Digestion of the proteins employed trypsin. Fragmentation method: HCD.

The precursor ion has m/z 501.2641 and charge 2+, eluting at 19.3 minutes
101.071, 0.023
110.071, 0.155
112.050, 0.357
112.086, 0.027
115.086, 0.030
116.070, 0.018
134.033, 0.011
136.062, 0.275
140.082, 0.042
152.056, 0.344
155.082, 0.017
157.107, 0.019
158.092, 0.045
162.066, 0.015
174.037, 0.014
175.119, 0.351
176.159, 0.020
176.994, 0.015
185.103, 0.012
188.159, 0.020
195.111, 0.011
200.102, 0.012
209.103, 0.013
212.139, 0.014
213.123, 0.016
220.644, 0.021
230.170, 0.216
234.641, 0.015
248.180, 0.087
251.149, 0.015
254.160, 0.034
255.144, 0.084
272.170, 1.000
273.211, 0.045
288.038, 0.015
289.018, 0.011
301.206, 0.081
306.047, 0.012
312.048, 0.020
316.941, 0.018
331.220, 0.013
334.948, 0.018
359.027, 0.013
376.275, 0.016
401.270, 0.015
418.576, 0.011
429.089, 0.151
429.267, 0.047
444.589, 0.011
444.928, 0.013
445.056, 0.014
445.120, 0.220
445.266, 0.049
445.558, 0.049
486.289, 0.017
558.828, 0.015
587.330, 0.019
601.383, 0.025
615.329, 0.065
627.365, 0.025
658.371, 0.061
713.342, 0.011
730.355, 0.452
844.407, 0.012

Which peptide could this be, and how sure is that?
[TMT6plex]-AQGEDPR (90%)

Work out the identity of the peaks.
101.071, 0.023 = imm Q
110.071, 0.155 = ?
112.050, 0.357 = ?
112.086, 0.027 = imm R-NH3
115.086, 0.030 = ?
116.070, 0.018 = ?
134.033, 0.011 = ?
136.062, 0.275 = ?
140.082, 0.042 = ?
152.056, 0.344 = ?
155.082, 0.017 = ?
157.107, 0.019 = y1-H2O
158.092, 0.045 = y1-NH3
162.066, 0.015 = ?
174.037, 0.014 = ?
175.119, 0.351 = y1
176.159, 0.020 = ?
176.994, 0.015 = ?
185.103, 0.012 = ?
188.159, 0.020 = ?
195.111, 0.011 = ?
200.102, 0.012 = ?
209.103, 0.013 = ?
212.139, 0.014 = ?
213.123, 0.016 = ?
220.644, 0.021 = ?
230.170, 0.216 = tag ion
234.641, 0.015 = ?
248.180, 0.087 = ?
251.149, 0.015 = ?
254.160, 0.034 = y2-H2O
255.144, 0.084 = y2-NH3
272.170, 1.000 = y2
273.211, 0.045 = a1
288.038, 0.015 = ?
289.018, 0.011 = ?
301.206, 0.081 = b1
306.047, 0.012 = ?
312.048, 0.020 = ?
316.941, 0.018 = ?
331.220, 0.013 = ?
334.948, 0.018 = ?
359.027, 0.013 = ?
376.275, 0.016 = ?
401.270, 0.015 = a2
418.576, 0.011 = ?
429.089, 0.151 = ?
429.267, 0.047 = b2
444.589, 0.011 = ?
444.928, 0.013 = ?
445.056, 0.014 = ?
445.120, 0.220 = ?
445.266, 0.049 = ?
445.558, 0.049 = ?
486.289, 0.017 = b3
558.828, 0.015 = ?
587.330, 0.019 = a4
601.383, 0.025 = ?
615.329, 0.065 = b4
627.365, 0.025 = ?
658.371, 0.061 = ?
713.342, 0.011 = ?
730.355, 0.452 = b5
844.407, 0.012 = ?

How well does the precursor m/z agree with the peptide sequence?
Compared with the calculated m/z (501.2643), the error amounts to -0.4 ppm.

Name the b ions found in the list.
b1, b2, b3, b4 and b5.

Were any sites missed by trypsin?
Missed sites: 0.

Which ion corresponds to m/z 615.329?
The peak at m/z 615.329 belongs to b4, i.e. the first 4 residues (AQGE), charge 1+.